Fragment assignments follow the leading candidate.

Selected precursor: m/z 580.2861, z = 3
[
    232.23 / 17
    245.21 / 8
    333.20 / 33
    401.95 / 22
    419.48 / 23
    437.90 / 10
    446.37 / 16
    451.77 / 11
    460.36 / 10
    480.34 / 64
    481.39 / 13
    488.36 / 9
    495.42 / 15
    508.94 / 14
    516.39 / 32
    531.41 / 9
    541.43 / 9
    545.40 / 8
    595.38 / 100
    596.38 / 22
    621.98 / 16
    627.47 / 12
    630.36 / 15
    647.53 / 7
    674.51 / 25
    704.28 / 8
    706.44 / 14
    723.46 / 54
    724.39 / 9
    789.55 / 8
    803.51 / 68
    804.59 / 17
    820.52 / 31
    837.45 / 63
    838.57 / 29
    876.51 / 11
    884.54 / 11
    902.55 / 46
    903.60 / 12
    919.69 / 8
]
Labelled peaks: 232.23 is y2 +GR, 480.34 is y4 +FT, 595.38 is y5 +D, 723.46 is y6 +Q, 837.45 is y7 +N, 419.48 is y7^2, 647.53 is y11^2, 446.37 is b4, 674.51 is b6 +ID, 803.51 is b7 +E, 902.55 is b8 +V, 451.77 is b8^2, 508.94 is b9^2 +N, 630.36 is b11^2 +QD, 706.44 is y6-NH3, 541.43 is b5-H2O, 884.54 is b8-H2O, 333.20 is b3 or y3, 531.41 is a5 or y14^3, 704.28 is y12^2 or b12^2, 481.39 is y4 13C, 596.38 is y5 13C, 724.39 is y6 13C, 804.59 is b7 13C, 838.57 is y7 13C, 903.60 is b8 13C
Proposed sequence: M[Oxidation]KGLIDEVNQDFTGR
Chance of being right: 99%
Modified residues: oxidation on M1 | Calculated mass: 1737.8356 Da | Precursor error: +0.5 ppm | Matched intensity: 78% | Cleavages seen: 8 of 14 | Residues whose order the peaks leave open: M1-L4, I5-D6, F12-T13, G14-R15

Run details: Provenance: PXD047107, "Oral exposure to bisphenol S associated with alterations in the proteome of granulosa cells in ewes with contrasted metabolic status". Organism(s): Ovis aries. Experimental condition: strain: Ile-de-France; material: granulosa cells from preovulatory follicles; fraction: gel band 1. Digestion was done with trypsin. The mass spectrometer was LTQ Orbitrap Velos. Expect fragment mass errors of up to 0.5 m/z.